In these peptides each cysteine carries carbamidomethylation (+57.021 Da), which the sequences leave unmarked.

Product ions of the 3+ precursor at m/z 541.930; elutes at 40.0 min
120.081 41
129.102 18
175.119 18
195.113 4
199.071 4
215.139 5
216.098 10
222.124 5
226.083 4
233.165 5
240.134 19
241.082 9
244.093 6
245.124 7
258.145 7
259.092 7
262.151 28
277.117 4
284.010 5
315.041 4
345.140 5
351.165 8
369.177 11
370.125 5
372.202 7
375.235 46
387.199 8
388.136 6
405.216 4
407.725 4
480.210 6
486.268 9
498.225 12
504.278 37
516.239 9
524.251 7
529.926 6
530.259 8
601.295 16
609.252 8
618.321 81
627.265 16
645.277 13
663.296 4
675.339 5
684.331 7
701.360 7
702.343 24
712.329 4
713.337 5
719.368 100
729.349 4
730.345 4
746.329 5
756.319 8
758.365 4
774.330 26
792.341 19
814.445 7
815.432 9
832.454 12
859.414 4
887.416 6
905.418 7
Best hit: EKEEEFLTNELSR - 90%
Molecular formula: C69H110N18O27
Theoretical neutral mass: 1622.7788 Da
Backbone bonds with an ion: 9 of 12
Order taken from the database: E1-K2
Marked peaks:
- y(1), 175.119
- y(2), 262.151
- y(3), 375.235
- y(4), 504.278
- y(5), 618.321
- y(6), 719.368
- y(7), 832.454
- b(2), 258.145
- b(5), 645.277
- b(6), 792.341
- b(7), 905.418
- y(2)-NH3, 245.124
- y(4)-H2O, 486.268
- y(5)-NH3, 601.295
- y(6)-H2O, 701.360
- y(6)-NH3, 702.343
- y(7)-H2O, 814.445
- y(7)-NH3, 815.432
- y(7)-H2O^2, 407.725
- b(2)-H2O, 240.134
- b(3)-H2O, 369.177
- b(5)-H2O, 627.265
- b(6)-H2O, 774.330
- b(7)-H2O, 887.416
- internal LT, 215.139
- internal TN, 216.098
- internal NE-H2O, 226.083
- internal EE-H2O, 241.082
- internal NE, 244.093
- internal EE, 259.092
- internal EF, 277.117
- internal TNE, 345.140
- internal EEE-H2O, 370.125
- internal EEE, 388.136
- F immonium, 120.081

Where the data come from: The material is from Homo sapiens. Fragmentation by HCD.